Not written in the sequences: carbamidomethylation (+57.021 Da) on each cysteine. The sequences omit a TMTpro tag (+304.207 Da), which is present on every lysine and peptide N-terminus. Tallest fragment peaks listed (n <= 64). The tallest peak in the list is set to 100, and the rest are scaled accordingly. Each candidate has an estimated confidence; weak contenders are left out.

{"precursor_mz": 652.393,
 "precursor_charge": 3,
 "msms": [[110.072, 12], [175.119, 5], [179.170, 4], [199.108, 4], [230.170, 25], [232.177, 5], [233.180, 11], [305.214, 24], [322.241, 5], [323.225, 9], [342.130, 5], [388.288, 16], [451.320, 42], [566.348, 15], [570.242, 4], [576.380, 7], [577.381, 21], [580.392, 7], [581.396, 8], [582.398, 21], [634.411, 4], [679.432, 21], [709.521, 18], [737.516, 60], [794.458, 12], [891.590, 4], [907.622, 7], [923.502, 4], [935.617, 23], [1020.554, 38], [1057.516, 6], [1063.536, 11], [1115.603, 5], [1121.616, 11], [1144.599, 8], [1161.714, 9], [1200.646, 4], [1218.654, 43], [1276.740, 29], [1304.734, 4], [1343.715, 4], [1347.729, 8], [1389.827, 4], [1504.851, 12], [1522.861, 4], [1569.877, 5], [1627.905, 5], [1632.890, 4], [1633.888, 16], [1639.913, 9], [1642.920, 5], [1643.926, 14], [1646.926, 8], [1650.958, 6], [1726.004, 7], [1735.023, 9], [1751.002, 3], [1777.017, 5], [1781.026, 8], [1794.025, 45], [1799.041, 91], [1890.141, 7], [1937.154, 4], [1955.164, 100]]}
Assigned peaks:
305.214 intact tag
342.130 internal PED
451.320 y(1)
566.348 y(2)
570.242 internal PEDLD
679.432 y(3)
709.521 a(1)
737.516 b(1)
794.458 y(4)
907.622 a(3)
923.502 y(5)
935.617 b(3)
1020.554 y(6)
1161.714 b(5)
1200.646 y(8)-H2O
1218.654 y(8)
1276.740 b(6)
1389.827 b(7)
1504.851 b(8)
1955.164 parent
Call: KPTPEDLDK
Est. probability: 0.99
PTMs: only the fixed ones
Elemental formula: C69[13C]21H150N14[15N]6O26
Calculated monoisotopic mass: 1954.1557 Da
Share of listed intensity explained: 50%
Protein: Ubiquitin-associated domain-containing protein 1 (UBAC1, A0A9F2WKF2)
Organism: Python bivittatus
Stretches of unproven order: P2-T3

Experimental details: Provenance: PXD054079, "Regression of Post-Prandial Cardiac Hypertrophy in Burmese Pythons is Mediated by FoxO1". The origin of the sample is Python bivittatus. Experimental condition: material: heart ventricle tissue; mixed: pooled feeding timepoints (TMT multiplex). Proteolytic enzyme: trypsin. Measured on Q Exactive HF-X. Charge deconvolution was applied to those fragments whose charge was readable.